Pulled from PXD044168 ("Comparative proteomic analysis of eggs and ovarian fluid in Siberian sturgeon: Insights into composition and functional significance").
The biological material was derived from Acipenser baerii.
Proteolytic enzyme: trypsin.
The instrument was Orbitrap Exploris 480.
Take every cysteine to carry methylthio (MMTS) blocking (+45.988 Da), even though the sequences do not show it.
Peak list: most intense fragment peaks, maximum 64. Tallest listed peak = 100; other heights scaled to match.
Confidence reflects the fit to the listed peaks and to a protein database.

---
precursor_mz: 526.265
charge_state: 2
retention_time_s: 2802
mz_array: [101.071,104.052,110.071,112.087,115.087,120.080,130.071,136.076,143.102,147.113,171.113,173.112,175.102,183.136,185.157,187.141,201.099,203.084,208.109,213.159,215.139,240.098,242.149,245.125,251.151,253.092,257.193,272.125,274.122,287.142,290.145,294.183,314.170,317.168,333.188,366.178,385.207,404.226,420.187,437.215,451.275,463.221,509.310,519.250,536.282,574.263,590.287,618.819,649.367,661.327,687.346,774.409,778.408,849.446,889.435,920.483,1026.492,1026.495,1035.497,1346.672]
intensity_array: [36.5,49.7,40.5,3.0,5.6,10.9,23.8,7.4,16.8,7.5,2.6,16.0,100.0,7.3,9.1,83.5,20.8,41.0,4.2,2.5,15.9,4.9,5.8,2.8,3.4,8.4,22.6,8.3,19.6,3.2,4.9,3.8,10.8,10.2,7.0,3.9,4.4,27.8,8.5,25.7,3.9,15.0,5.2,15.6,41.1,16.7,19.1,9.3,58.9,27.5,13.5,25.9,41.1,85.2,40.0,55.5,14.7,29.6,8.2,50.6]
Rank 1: MAAELVFDR
Chance of being right: 99%
Modified residues: none
Matched intensity: 37%
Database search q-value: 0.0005
Observed mass: 1050.515 Da
Specificity: one end was not made by the enzyme
Order not shown by the fragments: D8-R9
Marked peaks: y2 290.15, y3 437.22, y4 536.28, y5 649.37, y6 778.41, y7 849.45, y8 920.48, b2 203.08, b3 274.12, y3-NH3 420.19, AAE internal 272.13, AEL internal 314.17, AAEL internal 385.21, M immonium 104.05, R-NH3 immonium 112.09, F immonium 120.08